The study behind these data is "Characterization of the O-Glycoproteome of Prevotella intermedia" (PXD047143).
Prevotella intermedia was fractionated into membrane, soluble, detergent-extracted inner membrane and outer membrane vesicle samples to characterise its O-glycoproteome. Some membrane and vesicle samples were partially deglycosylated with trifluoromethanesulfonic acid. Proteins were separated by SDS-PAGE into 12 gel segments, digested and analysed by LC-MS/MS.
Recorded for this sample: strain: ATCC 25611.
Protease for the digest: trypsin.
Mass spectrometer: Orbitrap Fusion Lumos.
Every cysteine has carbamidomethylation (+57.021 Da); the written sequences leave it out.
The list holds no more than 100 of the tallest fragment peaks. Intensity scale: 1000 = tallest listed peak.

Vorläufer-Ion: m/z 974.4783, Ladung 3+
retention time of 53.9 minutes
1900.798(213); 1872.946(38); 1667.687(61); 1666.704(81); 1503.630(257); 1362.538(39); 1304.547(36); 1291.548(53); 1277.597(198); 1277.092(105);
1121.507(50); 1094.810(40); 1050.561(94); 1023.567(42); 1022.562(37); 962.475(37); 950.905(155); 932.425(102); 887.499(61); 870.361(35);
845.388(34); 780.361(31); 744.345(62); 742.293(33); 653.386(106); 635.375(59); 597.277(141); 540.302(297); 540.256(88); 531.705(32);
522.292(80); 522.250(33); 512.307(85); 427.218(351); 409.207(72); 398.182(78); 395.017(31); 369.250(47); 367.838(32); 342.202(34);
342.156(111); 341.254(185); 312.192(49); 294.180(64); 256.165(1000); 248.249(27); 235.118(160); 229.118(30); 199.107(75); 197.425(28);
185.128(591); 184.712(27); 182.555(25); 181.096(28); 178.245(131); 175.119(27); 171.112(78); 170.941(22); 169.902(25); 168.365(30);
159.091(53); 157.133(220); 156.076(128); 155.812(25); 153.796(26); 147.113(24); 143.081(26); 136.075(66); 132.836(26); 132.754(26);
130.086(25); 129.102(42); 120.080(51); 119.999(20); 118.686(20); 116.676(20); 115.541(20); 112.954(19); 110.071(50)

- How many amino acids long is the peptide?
  26 amino acid residues.

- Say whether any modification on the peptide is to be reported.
  The answer is no.

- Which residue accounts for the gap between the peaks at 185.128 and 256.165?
  The observed gap, 71.037, agrees with the residue mass of alanine (A), 71.037.

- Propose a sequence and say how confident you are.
  IAAIPTIDIIPHYPDCAQSTFGPTWH
Chance of being right: 99%
Runners-up: none close

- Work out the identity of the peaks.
  110.07 is imm. H; 120.08 is imm. F; 136.08 is imm. Y; 143.08 is internal AA; 156.08 is y1; 157.13 is a2; 159.09 is imm. W; 171.11 is internal PT-CO; 181.10 is internal PT-H2O; 185.13 is b2; 199.11 is internal PT; 229.12 is internal ID; 235.12 is internal PH; 256.17 is b3; 294.18 is internal IPT-H2O; 312.19 is internal IPT; 341.25 is a4; 342.16 is y2; 342.20 is internal IDI; 369.25 is b4; 398.18 is internal PHY; 427.22 is internal PTID; 522.25 is y4-H2O; 540.26 is y4; 540.30 is internal PTIDI; 597.28 is y5; 653.39 is internal PTIDII; 744.35 is y6; 845.39 is y7; 932.43 is y8; 950.91 is y16++; 1121.51 is y19++; 1277.09 is y22++; 1277.60 is y22++ isotope; 1291.55 is y11; 1503.63 is y13; 1666.70 is y14; 1900.80 is y16

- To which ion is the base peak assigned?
  Peak m/z 256.165 -> b3: the first 3 residues (IAA), charge 1+.